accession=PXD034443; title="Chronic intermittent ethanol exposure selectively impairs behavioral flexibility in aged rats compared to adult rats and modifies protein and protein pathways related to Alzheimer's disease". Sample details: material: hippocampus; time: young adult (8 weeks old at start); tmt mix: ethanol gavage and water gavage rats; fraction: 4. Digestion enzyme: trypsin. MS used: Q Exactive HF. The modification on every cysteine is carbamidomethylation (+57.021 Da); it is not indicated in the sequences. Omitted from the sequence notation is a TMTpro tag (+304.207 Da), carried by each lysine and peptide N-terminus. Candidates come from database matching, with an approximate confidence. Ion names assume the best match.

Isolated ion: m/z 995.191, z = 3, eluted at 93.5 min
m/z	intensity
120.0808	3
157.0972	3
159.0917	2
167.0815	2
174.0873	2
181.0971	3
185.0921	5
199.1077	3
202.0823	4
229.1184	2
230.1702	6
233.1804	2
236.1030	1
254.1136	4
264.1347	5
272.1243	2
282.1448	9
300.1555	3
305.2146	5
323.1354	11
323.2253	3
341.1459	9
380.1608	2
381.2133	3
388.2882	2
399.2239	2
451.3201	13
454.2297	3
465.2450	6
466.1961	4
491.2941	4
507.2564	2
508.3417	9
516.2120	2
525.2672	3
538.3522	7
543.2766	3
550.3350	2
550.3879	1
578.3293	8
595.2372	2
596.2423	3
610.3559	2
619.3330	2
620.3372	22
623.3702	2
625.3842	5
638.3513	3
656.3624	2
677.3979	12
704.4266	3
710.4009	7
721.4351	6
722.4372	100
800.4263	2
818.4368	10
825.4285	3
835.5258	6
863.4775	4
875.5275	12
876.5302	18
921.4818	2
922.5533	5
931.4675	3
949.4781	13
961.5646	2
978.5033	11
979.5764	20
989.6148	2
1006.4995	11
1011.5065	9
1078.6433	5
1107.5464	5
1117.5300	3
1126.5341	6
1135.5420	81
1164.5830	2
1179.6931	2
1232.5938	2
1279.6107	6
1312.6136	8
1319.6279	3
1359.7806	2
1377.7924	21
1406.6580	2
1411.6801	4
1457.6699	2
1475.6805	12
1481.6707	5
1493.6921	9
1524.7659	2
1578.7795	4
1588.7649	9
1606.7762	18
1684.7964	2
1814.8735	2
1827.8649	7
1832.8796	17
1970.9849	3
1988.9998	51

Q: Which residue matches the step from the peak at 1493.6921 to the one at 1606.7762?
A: A gap of 113.0841 fits leucine or isoleucine (L/I), residue mass 113.0841.

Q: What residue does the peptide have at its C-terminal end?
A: That is lysine (K).

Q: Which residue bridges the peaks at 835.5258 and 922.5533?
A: The peaks are 87.0275 apart, matching serine (S) with residue mass 87.0320.

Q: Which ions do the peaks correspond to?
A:
451.3201: y1
538.3522: y2
625.3842: y3
722.4372: y4
835.5258: y5
922.5533: y6
979.5764: y7
1078.6433: y8
1179.6931: y9
1377.7924: y11
491.2941: b1
620.3372: b2
818.4368: b4
949.4781: b5
1006.4995: b6
1135.5420: b7
1232.5938: b8
1319.6279: b9
1406.6580: b10
1493.6921: b11
1606.7762: b12
704.4266: y4-H2O
961.5646: y7-H2O
1359.7806: y11-H2O
800.4263: b4-H2O
931.4675: b5-H2O
1117.5300: b7-H2O
1475.6805: b11-H2O
1588.7649: b12-H2O
921.4818: a5
978.5033: a6
1107.5464: a7
1578.7795: a12
157.0972: internal VG
167.0815: internal PS-H2O
181.0971: internal PT-H2O
185.0921: internal PS
199.1077: internal PT
254.1136: internal PSS-H2O
272.1243: internal PSS
282.1448: internal PTT-H2O
300.1555: internal PTT
399.2239: internal SIPT
516.2120: internal PTMGE
543.2766: internal PTTVGS
159.0917: imm. W
305.2146: cleaved tag

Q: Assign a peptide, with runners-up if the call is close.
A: WEPTMGEPSSSIPTTVGSLPSSK (99%)

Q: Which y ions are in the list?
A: y1, y2, y3, y4, y5, y6, y7, y8, y9 and y11.

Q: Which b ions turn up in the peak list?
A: b1, b2, b4, b5, b6, b7, b8, b9, b10, b11 and b12.

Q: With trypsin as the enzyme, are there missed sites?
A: Zero missed sites.

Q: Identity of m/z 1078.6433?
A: m/z: 1078.6433 | Ion: y8 | Description: the last 8 residues (VGSLPSSK), charge 1+